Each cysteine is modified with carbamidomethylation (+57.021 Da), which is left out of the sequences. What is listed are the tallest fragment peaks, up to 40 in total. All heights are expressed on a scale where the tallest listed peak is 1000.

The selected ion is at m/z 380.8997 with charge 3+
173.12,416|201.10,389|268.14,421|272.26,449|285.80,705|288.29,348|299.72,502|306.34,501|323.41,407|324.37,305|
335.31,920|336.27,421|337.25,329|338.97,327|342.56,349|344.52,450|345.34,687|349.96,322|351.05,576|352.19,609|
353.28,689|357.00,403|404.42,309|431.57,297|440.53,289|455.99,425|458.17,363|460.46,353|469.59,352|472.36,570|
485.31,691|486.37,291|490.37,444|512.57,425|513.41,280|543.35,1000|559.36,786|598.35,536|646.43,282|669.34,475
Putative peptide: RVNDIALAIR (fairly confident, 90%)
Theoretical neutral mass: 1139.6775 Da | Taxon: Drosophila melanogaster
Ion assignments: 288.29 -> y(2) +IR; 472.36 -> y(4) +LA; 543.35 -> y(5) +A; 272.26 -> y(5)++; 485.31 -> b(4); 598.35 -> b(5) +I; 299.72 -> b(5)++; 669.34 -> b(6) +A; 335.31 -> b(6)++; 486.37 -> b(4) M+1

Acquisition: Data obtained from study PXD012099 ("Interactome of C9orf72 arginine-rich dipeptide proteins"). Species sampled: Drosophila melanogaster. Conditions of this sample: material: brain (adult neurons); genotype: elavGS-driven polyPR (90-100 repeats) with GSTAP tag; treatment: bait: polyPR; extract: tandem affinity purification (GSTAP). The proteins underwent trypsin digestion. Spectra were acquired by CID fragmentation; the instrument was LTQ Orbitrap Velos. The fragment scans are low resolution (about ±0.5 m/z).